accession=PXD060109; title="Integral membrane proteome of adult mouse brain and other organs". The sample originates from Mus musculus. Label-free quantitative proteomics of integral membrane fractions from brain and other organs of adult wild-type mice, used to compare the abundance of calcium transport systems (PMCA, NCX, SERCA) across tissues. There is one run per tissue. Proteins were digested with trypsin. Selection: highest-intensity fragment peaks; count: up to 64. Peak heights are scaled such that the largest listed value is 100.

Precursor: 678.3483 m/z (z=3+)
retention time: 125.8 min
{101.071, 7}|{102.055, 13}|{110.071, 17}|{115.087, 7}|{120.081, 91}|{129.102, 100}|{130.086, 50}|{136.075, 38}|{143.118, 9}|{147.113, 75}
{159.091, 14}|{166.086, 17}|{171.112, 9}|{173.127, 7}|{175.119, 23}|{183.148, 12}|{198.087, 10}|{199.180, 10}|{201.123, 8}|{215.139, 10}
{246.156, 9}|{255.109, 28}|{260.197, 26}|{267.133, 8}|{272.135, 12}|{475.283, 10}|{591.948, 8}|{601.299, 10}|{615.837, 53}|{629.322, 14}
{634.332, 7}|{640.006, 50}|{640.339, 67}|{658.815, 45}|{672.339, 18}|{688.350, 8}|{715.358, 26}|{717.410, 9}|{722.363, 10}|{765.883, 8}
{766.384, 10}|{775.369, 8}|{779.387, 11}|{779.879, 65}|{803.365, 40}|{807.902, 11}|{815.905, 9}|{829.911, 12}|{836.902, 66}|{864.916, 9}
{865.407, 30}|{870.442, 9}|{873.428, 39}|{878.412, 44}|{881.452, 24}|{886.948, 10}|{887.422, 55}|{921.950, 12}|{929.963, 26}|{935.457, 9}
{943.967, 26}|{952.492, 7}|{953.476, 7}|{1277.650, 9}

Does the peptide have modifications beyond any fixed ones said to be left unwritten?
No modifications to list.

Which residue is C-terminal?
K = lysine.

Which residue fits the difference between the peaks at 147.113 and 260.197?
The gap is 113.084, which matches leucine or isoleucine (L/I), residue mass 113.084.

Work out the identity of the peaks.
147.113,y(1)
260.197,y(2)
475.283,y(4)
717.410,y(6)
615.837,y(10)++
881.452,y(15)++
640.006,y(16)+++
272.135,b(2)
803.365,b(7)
601.299,b(10)++
658.815,b(11)++
715.358,b(12)++
779.879,b(13)++
836.902,b(14)++
887.422,b(15)++
943.967,b(16)++
129.102,y(1)-H2O
130.086,y(1)-NH3
255.109,b(2)-NH3
878.412,b(15)-H2O++
935.457,b(16)-NH3++
775.369,a(7)
672.339,prec-H2O+++
215.139,internal TL
102.055,imm. E
120.081,imm. F
640.339,y(16)+++ 13C

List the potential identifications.
DRPSFAELREDLENTLK
Posterior probability: 0.99